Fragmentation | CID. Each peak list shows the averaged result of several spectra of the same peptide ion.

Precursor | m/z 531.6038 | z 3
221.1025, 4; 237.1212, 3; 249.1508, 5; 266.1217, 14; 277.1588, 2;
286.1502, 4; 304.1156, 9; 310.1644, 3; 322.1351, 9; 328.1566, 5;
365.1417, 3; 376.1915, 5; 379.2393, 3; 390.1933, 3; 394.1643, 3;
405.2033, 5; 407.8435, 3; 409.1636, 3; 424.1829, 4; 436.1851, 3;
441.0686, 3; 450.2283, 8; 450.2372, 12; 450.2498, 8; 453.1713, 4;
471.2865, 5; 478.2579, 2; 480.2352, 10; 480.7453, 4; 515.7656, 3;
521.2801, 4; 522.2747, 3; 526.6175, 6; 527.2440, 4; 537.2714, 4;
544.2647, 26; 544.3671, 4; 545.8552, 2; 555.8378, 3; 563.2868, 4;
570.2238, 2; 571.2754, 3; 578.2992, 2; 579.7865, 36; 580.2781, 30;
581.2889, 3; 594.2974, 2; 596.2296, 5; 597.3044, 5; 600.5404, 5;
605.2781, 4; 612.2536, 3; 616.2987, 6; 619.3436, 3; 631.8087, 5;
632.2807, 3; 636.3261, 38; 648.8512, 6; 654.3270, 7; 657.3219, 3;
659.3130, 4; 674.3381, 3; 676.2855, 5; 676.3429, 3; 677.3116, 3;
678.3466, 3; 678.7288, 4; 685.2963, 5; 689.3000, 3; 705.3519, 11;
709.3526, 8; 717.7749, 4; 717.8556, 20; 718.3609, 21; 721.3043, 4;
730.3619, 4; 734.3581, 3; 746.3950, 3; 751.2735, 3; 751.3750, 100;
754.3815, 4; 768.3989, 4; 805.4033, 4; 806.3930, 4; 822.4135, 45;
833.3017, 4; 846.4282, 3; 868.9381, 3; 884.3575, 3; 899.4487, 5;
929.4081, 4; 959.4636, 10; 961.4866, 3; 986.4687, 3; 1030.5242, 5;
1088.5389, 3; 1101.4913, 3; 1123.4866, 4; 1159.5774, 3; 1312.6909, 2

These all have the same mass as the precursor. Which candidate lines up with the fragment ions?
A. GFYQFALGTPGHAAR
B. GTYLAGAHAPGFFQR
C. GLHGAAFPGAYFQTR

It's B: GTYLAGAHAPGFFQR. How many b and y ions does each candidate match? 3 for A, 14 for B and 5 for C.

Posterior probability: 0.99
Assigned peaks: 266.1217: internal GAH; 286.1502: y2-NH3; 322.1351: b3; 376.1915: y6^2+; 405.2033: internal YLAG; 450.2372: y3; 480.2352: y8^2+; 480.7453: y8^2+ M+1; 515.7656: y9^2+; 544.2647: y10^2+; 571.2754: y11-NH3^2+; 579.7865: y11^2+; 580.2781: y4-NH3; 581.2889: y4-NH3 M+1; 597.3044: y4; 616.2987: b7-H2O; 636.3261: y12^2+; 654.3270: y5; 709.3526: y13-NH3^2+; 717.8556: y13^2+; 718.3609: y13^2+ M+1; 734.3581: y6-NH3; 751.3750: y6; 805.4033: y7-NH3; 806.3930: y7-NH3 M+1; 822.4135: y7; 959.4636: y8; 1030.5242: y9